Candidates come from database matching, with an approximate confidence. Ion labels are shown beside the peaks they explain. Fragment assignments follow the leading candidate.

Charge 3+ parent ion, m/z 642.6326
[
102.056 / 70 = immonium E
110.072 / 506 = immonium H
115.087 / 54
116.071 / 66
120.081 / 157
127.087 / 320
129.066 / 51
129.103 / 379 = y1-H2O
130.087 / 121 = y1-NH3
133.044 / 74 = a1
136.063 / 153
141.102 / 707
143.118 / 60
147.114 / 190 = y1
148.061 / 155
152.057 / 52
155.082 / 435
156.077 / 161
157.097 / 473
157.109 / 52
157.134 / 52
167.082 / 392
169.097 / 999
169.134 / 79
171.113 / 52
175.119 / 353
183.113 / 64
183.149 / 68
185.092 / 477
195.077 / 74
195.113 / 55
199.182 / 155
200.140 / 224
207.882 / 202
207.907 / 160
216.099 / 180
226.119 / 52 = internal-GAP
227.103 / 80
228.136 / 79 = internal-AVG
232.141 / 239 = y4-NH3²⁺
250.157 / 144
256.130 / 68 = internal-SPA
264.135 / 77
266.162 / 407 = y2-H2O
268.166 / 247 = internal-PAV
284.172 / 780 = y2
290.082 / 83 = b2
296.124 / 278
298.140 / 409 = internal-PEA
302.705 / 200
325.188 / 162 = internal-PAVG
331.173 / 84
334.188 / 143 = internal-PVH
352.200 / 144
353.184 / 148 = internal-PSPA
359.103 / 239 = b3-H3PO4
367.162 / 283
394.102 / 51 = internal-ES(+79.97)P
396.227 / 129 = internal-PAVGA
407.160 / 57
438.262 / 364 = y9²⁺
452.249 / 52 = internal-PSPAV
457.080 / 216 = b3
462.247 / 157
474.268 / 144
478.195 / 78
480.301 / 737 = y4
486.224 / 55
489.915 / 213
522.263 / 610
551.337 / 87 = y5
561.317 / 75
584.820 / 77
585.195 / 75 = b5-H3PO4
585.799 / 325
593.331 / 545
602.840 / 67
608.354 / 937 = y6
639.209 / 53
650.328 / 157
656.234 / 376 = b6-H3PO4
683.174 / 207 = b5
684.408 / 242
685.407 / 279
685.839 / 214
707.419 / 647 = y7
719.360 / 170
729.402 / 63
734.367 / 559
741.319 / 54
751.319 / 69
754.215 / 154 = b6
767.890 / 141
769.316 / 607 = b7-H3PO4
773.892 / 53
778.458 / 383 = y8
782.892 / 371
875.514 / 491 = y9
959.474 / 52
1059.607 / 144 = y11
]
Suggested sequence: C(+57.02)ES(+79.97)PEALPSPAVGAPVHK
Est. probability: 99%
PTMs: carbamidomethylation on C1 and phosphorylation on S3
Calculated mass: 1924.8754 Da
Matched intensity: 44%
Cleavages seen: 13 of 17
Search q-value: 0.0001
Source protein: Uncharacterized protein (NCU08599, V5IRJ0)
Position in protein: 13-30
Taxon: Neurospora crassa
Order not fixed by the main ion series: C1-E2, P4-E5, P8-S9, P15-V16

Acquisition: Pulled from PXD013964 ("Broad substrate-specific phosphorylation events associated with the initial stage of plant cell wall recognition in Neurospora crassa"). Sample species: Neurospora crassa. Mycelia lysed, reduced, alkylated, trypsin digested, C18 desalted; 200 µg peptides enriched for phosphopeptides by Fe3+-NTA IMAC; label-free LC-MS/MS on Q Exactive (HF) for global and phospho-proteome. Recorded for this sample: strain: FGSC 2489; genotype: wild type; medium: Vogel's salts, pre-grown on 2% sucrose; treatment: D-xylose; dose: 2 mM; time: 2 minute; extract: IMAC phosphopeptide enrichment. The proteins had been digested by trypsin.